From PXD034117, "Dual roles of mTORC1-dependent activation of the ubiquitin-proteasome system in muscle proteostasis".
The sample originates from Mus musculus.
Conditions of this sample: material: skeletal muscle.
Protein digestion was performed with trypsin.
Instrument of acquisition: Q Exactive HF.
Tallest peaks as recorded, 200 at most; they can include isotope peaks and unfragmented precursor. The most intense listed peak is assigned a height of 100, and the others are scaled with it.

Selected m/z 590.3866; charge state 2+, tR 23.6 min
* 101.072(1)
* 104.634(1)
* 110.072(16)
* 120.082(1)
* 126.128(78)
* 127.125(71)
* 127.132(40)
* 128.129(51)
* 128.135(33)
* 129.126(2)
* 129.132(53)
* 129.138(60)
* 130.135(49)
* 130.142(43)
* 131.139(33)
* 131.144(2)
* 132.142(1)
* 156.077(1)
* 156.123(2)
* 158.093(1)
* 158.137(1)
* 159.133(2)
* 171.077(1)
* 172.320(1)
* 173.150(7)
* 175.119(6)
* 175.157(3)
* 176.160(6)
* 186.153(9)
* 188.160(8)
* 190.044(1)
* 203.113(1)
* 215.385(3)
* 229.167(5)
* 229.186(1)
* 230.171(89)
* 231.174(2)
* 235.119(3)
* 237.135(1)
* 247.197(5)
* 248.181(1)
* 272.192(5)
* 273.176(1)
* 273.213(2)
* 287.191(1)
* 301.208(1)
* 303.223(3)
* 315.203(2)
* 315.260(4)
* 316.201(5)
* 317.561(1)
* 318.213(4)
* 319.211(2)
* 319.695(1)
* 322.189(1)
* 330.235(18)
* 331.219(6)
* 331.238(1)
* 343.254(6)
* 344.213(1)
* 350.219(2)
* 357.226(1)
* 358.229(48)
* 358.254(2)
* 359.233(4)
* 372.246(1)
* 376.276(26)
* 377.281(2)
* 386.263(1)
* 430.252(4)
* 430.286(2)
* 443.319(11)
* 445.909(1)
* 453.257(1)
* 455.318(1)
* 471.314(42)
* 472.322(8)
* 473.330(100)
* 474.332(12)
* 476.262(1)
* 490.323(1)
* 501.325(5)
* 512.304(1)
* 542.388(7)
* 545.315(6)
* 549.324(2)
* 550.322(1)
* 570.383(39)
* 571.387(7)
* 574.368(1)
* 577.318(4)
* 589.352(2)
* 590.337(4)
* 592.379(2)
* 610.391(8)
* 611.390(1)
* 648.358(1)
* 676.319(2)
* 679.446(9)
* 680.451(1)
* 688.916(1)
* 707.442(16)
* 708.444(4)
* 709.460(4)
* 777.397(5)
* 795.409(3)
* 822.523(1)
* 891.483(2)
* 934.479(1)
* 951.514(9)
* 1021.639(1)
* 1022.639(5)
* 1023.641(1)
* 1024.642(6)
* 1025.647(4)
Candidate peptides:
1. [+229.1629]-GALVHPK[+229.1629], 99%
Mass error: +3.8 ppm
Backbone bonds with an ion: 6 of 6
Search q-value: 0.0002
From protein: Pericentrin (Pcnt, P48725)
Neutral mass: 1178.759 Da
Peaks accounted for: 110.072 -> imm(H); 126.128 -> reporter ion; 127.125 -> reporter ion; 127.132 -> reporter ion; 128.129 -> reporter ion; 128.135 -> reporter ion; 129.126 -> reporter ion; 129.132 -> reporter ion; 129.138 -> reporter ion; 130.135 -> reporter ion; 130.142 -> reporter ion; 131.139 -> reporter ion; 131.144 -> reporter ion; 132.142 -> reporter ion iso1; 230.171 -> cleaved tag; 231.174 -> cleaved tag iso1; 235.119 -> internal-HP; 237.135 -> internal-VH; 287.191 -> b1; 330.235 -> a2; 331.238 -> a2 iso1; 350.219 -> internal-LVH; 358.229 -> b2; 359.233 -> b2 iso1; 376.276 -> y1; 377.281 -> y1 iso1; 443.319 -> a3; 455.318 -> y2-H2O; 471.314 -> b3; 472.322 -> b3 iso1; 473.330 -> y2; 474.332 -> y2 iso1; 542.388 -> a4; 570.383 -> b4; 571.387 -> b4 iso1; 592.379 -> y3-H2O; 610.391 -> y3; 611.390 -> y3 iso1; 679.446 -> a5; 680.451 -> a5 iso1; 707.442 -> b5; 708.444 -> b5 iso1; 709.460 -> y4